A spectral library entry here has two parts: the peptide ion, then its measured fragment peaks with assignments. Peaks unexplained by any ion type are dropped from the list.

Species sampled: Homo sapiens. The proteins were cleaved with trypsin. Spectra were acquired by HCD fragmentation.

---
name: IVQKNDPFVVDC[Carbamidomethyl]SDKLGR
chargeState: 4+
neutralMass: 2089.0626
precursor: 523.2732
mzs: [101.071, 120.081, 175.119, 185.165, 213.159, 217.133, 232.140, 245.128, 345.226, 418.208, 473.317, 475.722, 525.257, 574.790, 575.289, 588.346, 675.380, 696.847, 835.406, 950.432, 1049.505]
intensities: [140, 545, 323, 1000, 525, 214, 194, 263, 173, 346, 349, 388, 305, 121, 129, 129, 337, 163, 318, 631, 351]
ion: ["immonium Q", "immonium F", "y1", "a2", "b2", "int(PF-CO)", "y2", "int(PF)", "y3", "y7^2+", "y4", "y8^2+", "y9^2+", "y10^2+", "y10^2+ iso1", "y5", "y6", "y12^2+", "y7", "y8", "y9"]
Assignment confidence: confident, 99%

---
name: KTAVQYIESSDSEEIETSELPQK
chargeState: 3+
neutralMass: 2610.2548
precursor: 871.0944
mzs: [203.066, 215.139, 226.119, 243.134, 372.224, 485.310, 528.316, 614.351, 701.386, 784.363, 802.432, 804.459, 913.463, 931.472, 933.492, 1026.539, 1044.552, 1173.609, 1222.587, 1224.069, 1224.586, 1567.707]
intensities: [83, 89, 260, 92, 1000, 203, 86, 96, 231, 130, 390, 232, 83, 467, 233, 51, 185, 97, 97, 78, 110, 220]
ion: ["int(SD)", "int(IE-CO)", "int(PQ)", "int(IE)", "y3", "y4", "b5", "y5", "y6", "b14^2+", "y7", "b7", "y8-H2O", "y8", "b8", "y9-H2O", "y9", "y10", "b11", "b22-H2O^2+", "b22-NH3^2+", "b14"]
Assignment confidence: confident, 99%

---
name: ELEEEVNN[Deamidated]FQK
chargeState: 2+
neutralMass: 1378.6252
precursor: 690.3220
mzs: [101.071, 102.055, 120.081, 129.103, 130.086, 147.113, 215.139, 225.124, 241.082, 243.134, 257.161, 258.144, 259.092, 275.170, 354.168, 370.124, 388.133, 422.241, 537.266, 651.308, 750.381, 879.419, 991.438, 1008.453, 1137.501]
intensities: [172, 638, 229, 337, 124, 333, 1000, 325, 306, 237, 108, 113, 422, 91, 93, 120, 117, 304, 244, 512, 354, 284, 91, 259, 323]
ion: ["immonium Q", "a1", "immonium F", "y1-H2O", "y1-NH3", "y1", "a2", "b2-H2O", "int(EE-H2O)", "b2", "y2-H2O", "y2-NH3", "int(EE)", "y2", "b3-H2O", "int(EEE-H2O)", "int(EEE)", "y3", "y4", "y5", "y6", "y7", "y8-NH3", "y8", "y9"]
Assignment confidence: confident, 98%